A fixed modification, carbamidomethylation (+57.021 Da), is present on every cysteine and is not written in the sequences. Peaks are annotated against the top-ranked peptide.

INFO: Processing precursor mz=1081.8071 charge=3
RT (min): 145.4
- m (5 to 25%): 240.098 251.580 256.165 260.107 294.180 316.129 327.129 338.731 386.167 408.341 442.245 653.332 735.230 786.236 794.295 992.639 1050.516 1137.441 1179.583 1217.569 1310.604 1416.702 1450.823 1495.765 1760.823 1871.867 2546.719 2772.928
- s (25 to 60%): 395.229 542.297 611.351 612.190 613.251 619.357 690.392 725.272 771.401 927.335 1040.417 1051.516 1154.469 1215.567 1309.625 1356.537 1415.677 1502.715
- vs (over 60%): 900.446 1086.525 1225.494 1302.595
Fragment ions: internal MQ (260.107), y2 (294.180), internal EW (316.129), internal QQE (386.167), y3 (395.229), y4 (542.297), b5 (612.190), b11^2 (613.251), y5-NH3 (653.332), b6 (725.272), y6 (771.401), b7-H2O (794.295), y7 (900.446), b8 (927.335), b9 (1040.417), y8 (1086.525), b10-NH3 (1137.441), b10 (1154.469), y9 (1215.567), b11 (1225.494), y10 (1302.595), b12 (1356.537), y11 (1415.677), y12 (1502.715)
Rank 1: DEHDDLSDLNAMQQESLSEWETQFTFK
Conf.: 0.99
Mass error: +0.3 ppm; Intensity explained: 64%; Bond coverage: 17 of 26; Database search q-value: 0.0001; Source protein: Membrane-associated progesterone receptor component 1 (PGRMC1, A0A671UIM2); Position in protein: 126-152; Neutral mass: 3242.399 Da

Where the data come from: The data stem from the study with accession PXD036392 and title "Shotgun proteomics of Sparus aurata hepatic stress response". The biological source of the sample is Sparus aurata. Sample details: material: liver; trial: overcrowding; time: 54 days. Digestion: trypsin. These spectra were measured on Q Exactive.